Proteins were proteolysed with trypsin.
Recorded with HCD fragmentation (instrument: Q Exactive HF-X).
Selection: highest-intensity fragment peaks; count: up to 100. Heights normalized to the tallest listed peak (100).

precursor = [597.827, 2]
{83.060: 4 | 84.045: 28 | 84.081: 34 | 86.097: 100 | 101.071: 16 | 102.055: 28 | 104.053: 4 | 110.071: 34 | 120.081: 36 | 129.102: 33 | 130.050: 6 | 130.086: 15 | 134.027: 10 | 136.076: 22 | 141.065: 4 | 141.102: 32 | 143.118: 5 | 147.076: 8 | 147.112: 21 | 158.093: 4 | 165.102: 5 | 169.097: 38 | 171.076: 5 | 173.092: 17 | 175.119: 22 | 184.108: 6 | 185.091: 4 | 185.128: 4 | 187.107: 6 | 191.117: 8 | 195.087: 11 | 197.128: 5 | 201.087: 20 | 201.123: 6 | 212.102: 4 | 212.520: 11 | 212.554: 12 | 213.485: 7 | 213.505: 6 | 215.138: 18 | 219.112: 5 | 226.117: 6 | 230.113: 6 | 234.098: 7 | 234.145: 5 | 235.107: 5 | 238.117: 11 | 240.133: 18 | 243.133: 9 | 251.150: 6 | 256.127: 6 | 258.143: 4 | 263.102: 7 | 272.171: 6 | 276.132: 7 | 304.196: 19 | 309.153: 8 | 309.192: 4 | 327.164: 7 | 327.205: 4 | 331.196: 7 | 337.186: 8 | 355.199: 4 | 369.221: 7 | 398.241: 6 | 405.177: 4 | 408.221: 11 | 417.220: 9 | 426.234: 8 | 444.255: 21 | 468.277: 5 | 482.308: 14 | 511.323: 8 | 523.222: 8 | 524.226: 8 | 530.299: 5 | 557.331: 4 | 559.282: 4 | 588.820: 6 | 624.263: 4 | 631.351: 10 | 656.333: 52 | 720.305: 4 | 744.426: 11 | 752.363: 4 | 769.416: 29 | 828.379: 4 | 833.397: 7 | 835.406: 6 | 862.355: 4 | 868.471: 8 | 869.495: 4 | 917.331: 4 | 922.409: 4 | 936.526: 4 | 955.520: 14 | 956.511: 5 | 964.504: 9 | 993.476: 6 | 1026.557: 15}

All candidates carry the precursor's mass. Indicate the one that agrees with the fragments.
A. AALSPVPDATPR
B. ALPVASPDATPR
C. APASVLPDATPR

The answer is APASVLPDATPR, option C.

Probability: 99%
Assignments:
imm. L/I: 86.097
y6: 656.333
b2: 169.097
a2: 141.102
y7: 769.416
y1: 175.119
y4: 444.255
b3: 240.133
y10: 1026.557
y9: 955.520
int(PAS-H2O): 238.117
b5-H2O: 408.221
b5: 426.234
b4-H2O: 309.153
b4: 327.164
prec-H2O(2+): 588.820
a5: 398.241
int(PAS): 256.127
y2: 272.171
int(PASVL): 468.277
int(PASV): 355.199
int(ASV): 258.143
y1-NH3: 158.093
y5: 559.282